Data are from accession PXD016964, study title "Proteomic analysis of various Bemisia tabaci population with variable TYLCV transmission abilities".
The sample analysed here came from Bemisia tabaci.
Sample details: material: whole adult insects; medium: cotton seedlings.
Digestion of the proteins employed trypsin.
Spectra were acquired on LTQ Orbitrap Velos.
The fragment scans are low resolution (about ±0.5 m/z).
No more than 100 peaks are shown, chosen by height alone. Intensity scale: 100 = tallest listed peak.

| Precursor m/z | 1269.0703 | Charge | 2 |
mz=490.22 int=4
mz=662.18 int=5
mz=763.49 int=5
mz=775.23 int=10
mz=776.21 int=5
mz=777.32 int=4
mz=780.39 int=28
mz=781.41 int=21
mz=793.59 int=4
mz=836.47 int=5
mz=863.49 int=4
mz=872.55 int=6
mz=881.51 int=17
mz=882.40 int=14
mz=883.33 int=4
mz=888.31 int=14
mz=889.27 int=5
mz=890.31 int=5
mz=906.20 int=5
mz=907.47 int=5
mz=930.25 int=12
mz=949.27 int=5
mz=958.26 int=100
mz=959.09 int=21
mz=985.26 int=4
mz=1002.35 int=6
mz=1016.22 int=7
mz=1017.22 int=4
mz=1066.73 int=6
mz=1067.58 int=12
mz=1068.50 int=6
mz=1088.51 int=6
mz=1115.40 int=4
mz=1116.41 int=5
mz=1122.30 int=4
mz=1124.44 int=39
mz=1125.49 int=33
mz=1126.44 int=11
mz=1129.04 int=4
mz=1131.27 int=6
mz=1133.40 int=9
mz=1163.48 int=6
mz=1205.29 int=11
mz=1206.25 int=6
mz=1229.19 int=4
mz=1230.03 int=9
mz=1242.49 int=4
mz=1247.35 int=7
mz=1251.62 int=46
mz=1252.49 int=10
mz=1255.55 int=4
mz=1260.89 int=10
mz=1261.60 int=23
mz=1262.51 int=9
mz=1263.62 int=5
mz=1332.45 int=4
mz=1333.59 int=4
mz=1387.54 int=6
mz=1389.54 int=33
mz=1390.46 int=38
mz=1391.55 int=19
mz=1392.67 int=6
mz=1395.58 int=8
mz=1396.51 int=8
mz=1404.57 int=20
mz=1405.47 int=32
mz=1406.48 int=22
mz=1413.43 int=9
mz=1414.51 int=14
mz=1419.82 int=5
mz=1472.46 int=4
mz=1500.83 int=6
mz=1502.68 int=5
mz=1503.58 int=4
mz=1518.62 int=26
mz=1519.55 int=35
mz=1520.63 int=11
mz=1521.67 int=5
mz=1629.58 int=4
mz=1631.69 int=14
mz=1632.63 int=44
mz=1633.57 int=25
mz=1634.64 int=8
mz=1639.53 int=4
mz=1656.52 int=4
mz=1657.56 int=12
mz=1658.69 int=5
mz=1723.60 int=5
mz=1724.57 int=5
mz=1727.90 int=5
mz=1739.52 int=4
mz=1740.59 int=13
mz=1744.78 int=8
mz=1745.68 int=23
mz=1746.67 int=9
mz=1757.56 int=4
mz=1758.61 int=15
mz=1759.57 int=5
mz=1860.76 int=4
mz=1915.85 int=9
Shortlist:
- EC[+45.9877]QTDGLLIEGAHGWTPTMYIR (0.90)
PTMs: methylthio (MMTS) blocking on C2
Chemical formula: C110H169N29O34S3
Intensity explained: 42%
Backbone bonds with an ion: 11 of 21
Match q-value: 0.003
Protein: Glycerol-3-phosphate dehydrogenase (BEMITA_LOCUS6908, A0A9P0F3C6)
Protein positions: 456-477
Precursor neutral mass: 2536.126 Da
Assigned peaks: 490.22 -> b4-H2O, 662.18 -> b6-H2O, 775.23 -> b7-H2O, 780.39 -> y6, 863.49 -> y7-H2O, 881.51 -> y7, 888.31 -> b8-H2O, 906.20 -> b8, 958.26 -> y17^2, 1002.35 -> b9-NH3, 1067.58 -> y8, 1068.50 -> y8 M+1, 1124.44 -> y9, 1125.49 -> y9 M+1, 1131.27 -> b10-NH3, 1205.29 -> b11, 1206.25 -> b11 M+1, 1260.89 -> precursor-NH3^2, 1261.60 -> y10, 1262.51 -> y10 M+1, 1332.45 -> y11, 1389.54 -> y12, 1395.58 -> b13-H2O, 1396.51 -> b13-NH3, 1413.43 -> b13, 1518.62 -> y13, 1631.69 -> y14, 1639.53 -> b15-NH3, 1656.52 -> b15, 1727.90 -> y15-NH3, 1739.52 -> b16-H2O, 1740.59 -> b16-NH3, 1744.78 -> y15, 1757.56 -> b16